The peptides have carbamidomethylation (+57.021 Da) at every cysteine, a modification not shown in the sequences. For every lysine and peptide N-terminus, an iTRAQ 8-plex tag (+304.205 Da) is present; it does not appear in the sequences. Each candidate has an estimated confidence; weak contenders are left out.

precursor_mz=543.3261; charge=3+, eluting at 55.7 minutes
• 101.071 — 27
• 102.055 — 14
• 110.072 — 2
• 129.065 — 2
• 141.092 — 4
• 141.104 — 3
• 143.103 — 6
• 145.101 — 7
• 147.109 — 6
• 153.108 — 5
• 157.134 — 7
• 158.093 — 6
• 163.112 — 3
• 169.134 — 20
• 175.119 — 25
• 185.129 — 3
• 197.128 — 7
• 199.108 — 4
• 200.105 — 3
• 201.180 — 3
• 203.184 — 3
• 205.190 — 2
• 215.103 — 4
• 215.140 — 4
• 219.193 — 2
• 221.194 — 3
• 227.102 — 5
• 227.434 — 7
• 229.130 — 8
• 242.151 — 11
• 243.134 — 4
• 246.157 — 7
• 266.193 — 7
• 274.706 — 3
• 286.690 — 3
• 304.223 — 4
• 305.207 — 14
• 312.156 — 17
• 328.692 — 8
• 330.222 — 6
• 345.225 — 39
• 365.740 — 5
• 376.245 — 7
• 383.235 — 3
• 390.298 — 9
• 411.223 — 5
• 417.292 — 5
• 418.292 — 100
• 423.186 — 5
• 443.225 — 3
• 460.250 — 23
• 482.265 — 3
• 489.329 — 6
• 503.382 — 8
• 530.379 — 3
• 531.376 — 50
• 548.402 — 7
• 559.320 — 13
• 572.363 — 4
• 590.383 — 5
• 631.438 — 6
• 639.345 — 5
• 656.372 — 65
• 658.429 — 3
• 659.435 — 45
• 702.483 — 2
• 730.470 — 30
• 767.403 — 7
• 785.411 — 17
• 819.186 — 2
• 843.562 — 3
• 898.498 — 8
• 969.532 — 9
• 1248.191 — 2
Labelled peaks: imm. Q = 101.071, imm. E = 102.055, internal AL-28 = 157.134, y1-17 = 158.093, internal PV-28 = 169.134, y1 = 175.119, internal AL = 185.129, internal PV = 197.128, internal EP-28 = 199.108, internal VD = 215.103, internal LE-28 = 215.140, internal EP = 227.102, y2-17 = 229.130, internal LQ = 242.151, internal LE = 243.134, y2 = 246.157, internal PVD = 312.156, y6(2+) = 328.692, y3 = 345.225, a1 = 390.298, internal ALEP = 411.223, b1 = 418.292, y4-17 = 443.225, y4 = 460.250, a2 = 503.382, b2 = 531.376, y5 = 559.320, a3 = 631.438, y6-17 = 639.345, y6 = 656.372, b3 = 659.435, a4 = 702.483, b4 = 730.470, y7-18 = 767.403, y7 = 785.411, b5 = 843.562, y8 = 898.498, y9 = 969.532
Peptide call: LLQALEPVDVAR 99%
Modified residues: only the fixed ones
Formula: C66[13C]7H126N19[15N]O21
Calculated mass: 1626.9612 Da
Mass error: -2.9 ppm
Bonds covered: 11 of 11
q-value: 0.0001
From protein: 26S proteasome non-ATPase regulatory subunit 5 (PSMD5, A0A452FI84)
Protein's organism: Capra hircus
Neutral mass: 1626.956 Da
Order not shown by the fragments: none

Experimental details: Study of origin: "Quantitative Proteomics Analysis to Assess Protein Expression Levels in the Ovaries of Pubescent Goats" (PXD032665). The analysed material came from Capra hircus. The sample: strain: Anhui white goat; material: ovary; itraq mix: prepubertal and pubertal ovaries. Protein cleavage by trypsin. Acquisition was done on Q Exactive HF.